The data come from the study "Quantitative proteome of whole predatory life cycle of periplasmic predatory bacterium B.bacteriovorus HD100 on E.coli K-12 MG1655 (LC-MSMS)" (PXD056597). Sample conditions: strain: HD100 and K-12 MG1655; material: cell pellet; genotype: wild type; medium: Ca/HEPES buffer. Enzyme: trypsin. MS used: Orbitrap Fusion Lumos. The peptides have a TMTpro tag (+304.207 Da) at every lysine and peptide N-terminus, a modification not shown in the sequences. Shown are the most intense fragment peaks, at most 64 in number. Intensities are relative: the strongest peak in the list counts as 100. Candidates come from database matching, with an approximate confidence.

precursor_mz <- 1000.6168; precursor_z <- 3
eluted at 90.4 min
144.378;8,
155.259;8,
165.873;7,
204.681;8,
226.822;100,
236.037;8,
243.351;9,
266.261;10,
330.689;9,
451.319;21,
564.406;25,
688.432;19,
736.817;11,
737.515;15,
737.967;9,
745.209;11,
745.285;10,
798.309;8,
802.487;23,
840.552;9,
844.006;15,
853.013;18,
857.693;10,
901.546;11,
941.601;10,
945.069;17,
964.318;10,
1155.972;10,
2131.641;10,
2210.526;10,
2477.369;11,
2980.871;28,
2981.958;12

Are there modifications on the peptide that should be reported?
No modification to report.

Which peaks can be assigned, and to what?
451.32 y1, 564.41 y2, 840.55 y4, 941.60 y5, 737.52 b1, 688.43 b7++, 737.97 b8++, 802.49 b9++, 853.01 b10++, 945.07 b12++, 844.01 b10-H2O++

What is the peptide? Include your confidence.
KPTIVNNVETLAAVTYIIK 99%

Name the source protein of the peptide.
NADH-quinone oxidoreductase subunit F (nuoF, Q6MIR7), residues 202 to 220.

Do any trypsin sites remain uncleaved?
No.